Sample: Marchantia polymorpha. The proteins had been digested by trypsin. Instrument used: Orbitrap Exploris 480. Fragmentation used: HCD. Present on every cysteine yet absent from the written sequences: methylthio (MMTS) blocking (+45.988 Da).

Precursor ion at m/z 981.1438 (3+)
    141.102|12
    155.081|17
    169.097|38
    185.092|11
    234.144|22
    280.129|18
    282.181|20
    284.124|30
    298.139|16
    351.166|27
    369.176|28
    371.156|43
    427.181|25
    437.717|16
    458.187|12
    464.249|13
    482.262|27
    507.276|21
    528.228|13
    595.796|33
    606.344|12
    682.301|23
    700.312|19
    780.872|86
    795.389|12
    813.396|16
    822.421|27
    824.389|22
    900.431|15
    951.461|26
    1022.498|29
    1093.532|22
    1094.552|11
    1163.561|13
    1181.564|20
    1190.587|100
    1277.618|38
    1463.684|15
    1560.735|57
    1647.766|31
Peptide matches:
1. EAPALPEAETTAISPGESPAAESEVSSVSK (confidence 0.99)
Monoisotopic mass: 2940.4088 Da; Error: +0.3 ppm; Intensity explained: 88%; Bonds covered: 16 of 29; From protein: Uncharacterized protein (MARPO_0081s0068, A0A2R6WKH0); Species: Marchantia polymorpha; Neutral mass: 2940.410 Da; Order not fixed by the main ion series: E1-P3, P6-A12, G16-E17, S23-E24, S26-V28, S29-K30
Ion assignments: [(1190.587, "y_12"), (780.872, "y_16²⁺"), (1560.735, "y_16"), (371.156, "SPGE internal"), (1277.618, "y_13"), (169.097, "AP internal"), (595.796, "y_12²⁺"), (1647.766, "y_17"), (284.124, "PGE internal"), (1022.498, "y_10"), (369.176, "b_4"), (482.262, "b_5"), (351.166, "b_4-H2O"), (822.421, "y_8"), (951.461, "y_9"), (427.181, "PEAE internal"), (824.389, "y_17²⁺"), (234.144, "y_2"), (1093.532, "y_11"), (507.276, "y_5"), (282.181, "PAL internal"), (1181.564, "b_12"), (280.129, "b_3-H2O"), (155.081, "PG internal"), (298.139, "b_3"), (1463.684, "y_15"), (1163.561, "b_12-H2O"), (528.228, "PEAET internal"), (464.249, "b_5-H2O"), (606.344, "y_6"), (141.102, "AP-CO internal"), (185.092, "SP internal")]